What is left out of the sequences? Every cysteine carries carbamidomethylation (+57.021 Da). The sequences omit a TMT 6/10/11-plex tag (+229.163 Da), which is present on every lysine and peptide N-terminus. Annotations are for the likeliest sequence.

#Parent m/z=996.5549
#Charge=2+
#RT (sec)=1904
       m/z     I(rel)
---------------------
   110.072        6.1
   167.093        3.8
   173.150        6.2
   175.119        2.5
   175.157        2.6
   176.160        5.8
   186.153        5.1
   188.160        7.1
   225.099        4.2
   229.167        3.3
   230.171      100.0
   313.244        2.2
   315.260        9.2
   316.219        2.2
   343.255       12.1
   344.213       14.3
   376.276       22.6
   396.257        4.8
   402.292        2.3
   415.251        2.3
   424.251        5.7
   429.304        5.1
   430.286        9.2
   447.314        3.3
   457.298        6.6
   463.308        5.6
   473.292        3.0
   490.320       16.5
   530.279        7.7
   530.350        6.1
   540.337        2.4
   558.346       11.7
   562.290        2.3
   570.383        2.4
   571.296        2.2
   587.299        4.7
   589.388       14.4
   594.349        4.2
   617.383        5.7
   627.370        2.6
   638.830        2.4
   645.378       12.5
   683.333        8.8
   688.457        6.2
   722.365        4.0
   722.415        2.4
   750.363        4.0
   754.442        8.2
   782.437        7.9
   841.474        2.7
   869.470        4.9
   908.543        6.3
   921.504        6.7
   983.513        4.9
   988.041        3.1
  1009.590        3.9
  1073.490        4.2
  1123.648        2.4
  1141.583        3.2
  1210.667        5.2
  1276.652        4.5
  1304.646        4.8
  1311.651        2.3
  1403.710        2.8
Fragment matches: 110.072 is immonium H, 225.099 is int(SH), 230.171 is tag ion, 315.260 is a1, 343.255 is b1, 376.276 is y1, 402.292 is a2, 430.286 is b2, 473.292 is y2-NH3, 490.320 is y2, 530.350 is a3, 540.337 is b3-H2O, 558.346 is b3, 562.290 is b9-H2O++, 571.296 is b9++, 589.388 is y3, 617.383 is a4, 627.370 is b4-H2O, 645.378 is b4, 688.457 is y4, 754.442 is a5, 782.437 is b5, 841.474 is a6, 869.470 is b6, 908.543 is y6, 983.513 is b7, 988.041 is precursor-NH3++, 1009.590 is y7, 1141.583 is b9, 1210.667 is y9, 1276.652 is a10, 1304.646 is b10, 1403.710 is b11
Possible identities:
1. LSQSHSNTGYVVNK | 99%
Elemental formula: C81[13C]8H144N22[15N]2O27 | Calculated mass: 1991.0842 Da | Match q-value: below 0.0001 | Source protein: Caveolae-associated protein 4 (Cavin4, A2AMM0) | Residues whose order the peaks leave open: none

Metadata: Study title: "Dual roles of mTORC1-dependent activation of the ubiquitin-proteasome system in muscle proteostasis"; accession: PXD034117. Biological source: Mus musculus. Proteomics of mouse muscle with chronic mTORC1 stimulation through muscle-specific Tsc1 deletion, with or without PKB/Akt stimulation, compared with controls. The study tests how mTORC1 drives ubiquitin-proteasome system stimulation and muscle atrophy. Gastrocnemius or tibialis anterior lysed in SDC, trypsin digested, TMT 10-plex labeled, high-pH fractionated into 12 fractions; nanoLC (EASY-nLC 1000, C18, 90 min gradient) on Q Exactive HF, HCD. Experimental condition: material: skeletal muscle. Peptides were produced with trypsin as the protease. Acquired on Q Exactive HF.